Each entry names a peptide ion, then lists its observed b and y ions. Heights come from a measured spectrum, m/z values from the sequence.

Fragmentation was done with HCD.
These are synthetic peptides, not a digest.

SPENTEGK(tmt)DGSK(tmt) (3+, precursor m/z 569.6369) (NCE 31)
185.092 20 b2
314.135 15 b3
376.276 23 y1
428.178 7 b4
463.308 5 y2
496.811 11 y5^2+
520.329 28 y3
525.321 84 y6^2+
536.777 5 b8^2+
589.843 72 y7^2+
594.291 11 b9^2+
635.356 27 y4
640.367 64 y8^2+
658.268 4 b6
697.388 100 y9^2+
761.909 59 y10^2+

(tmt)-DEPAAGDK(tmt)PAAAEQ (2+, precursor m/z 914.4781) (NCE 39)
147.076 11 y1
276.119 1 y2
345.197 100 b1
347.156 2 y3
418.193 1 y4
474.240 83 b2
571.292 14 b3
586.283 12 y6
621.840 28 b8^2+
642.330 24 b4
670.367 10 b9^2+
705.885 26 b10^2+
713.367 16 b5
741.404 29 b11^2+
770.388 7 b6
776.922 15 b12^2+
841.443 10 b13^2+
885.415 65 b7
943.541 22 y7
1058.568 3 y8
1115.589 5 y9
1186.627 4 y10
1242.673 2 b8
1257.664 2 y11
1354.716 7 y12

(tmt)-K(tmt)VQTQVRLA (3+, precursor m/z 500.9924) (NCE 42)
203.139 15 y2
294.218 49 b1^2+
343.752 39 b2^2+
359.240 14 y3
407.781 69 b3^2+
458.309 68 y4
522.334 100 b5^2+
571.869 36 b6^2+
586.367 14 y5
587.428 7 b1
649.919 3 b7^2+
686.497 2 b2
687.415 21 y6
814.555 3 b3
815.473 19 y7
914.542 24 y8
1043.661 2 b5

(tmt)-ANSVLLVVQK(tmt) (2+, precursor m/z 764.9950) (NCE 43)
301.207 32 b1
376.276 58 y1
415.250 35 b2
502.282 71 b3
504.334 39 y2
601.351 78 b4
603.403 38 y3
702.471 23 y4
714.435 100 b5
815.555 14 y5
827.519 60 b6
926.587 25 b7
928.639 9 y6
1025.656 6 b8